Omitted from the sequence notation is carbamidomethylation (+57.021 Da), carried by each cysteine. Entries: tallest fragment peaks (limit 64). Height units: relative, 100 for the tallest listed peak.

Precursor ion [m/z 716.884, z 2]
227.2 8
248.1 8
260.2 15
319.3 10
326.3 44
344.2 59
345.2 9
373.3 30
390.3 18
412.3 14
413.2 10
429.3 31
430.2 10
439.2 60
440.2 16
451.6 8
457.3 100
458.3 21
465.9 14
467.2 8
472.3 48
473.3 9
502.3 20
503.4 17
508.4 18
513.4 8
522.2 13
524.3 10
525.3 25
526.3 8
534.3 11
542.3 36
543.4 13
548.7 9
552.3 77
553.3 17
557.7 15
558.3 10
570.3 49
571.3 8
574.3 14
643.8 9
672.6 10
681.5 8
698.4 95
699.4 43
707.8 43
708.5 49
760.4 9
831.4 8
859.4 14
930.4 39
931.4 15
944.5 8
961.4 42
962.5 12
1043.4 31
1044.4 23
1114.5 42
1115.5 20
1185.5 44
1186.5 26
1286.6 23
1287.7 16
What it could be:
1. SRLDCQVALAATK: 99%
Chemical formula: C59H105N19O20S; Calculated mass: 1431.7504 Da; Intensity explained: 35%; Cleavages seen: 8 of 12; Precursor neutral mass: 1431.753 Da; Order not fixed by the main ion series: S1-D4, C5-Q6
Annotation: 227.2 b2-NH3, 248.1 y2, 390.3 y4, 472.3 b4, 473.3 b4 M+1, 522.2 b9^2, 557.7 b10^2, 574.3 y6, 643.8 b12^2, 707.8 precursor-H2O^2, 760.4 b6, 859.4 b7, 930.4 b8, 931.4 b8 M+1, 961.4 y9, 962.5 y9 M+1, 1043.4 b9, 1044.4 b9 M+1, 1114.5 b10, 1115.5 b10 M+1, 1185.5 b11, 1186.5 b11 M+1, 1286.6 b12, 1287.7 b12 M+1

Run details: The sample was prepared from Magallana gigas. Sample details: material: gill mitochondria; extract: phosphoprotein-enriched mitochondrial proteins. The enzyme used for digestion was trypsin. These are CID spectra. Fragment tolerance: 0.5 m/z.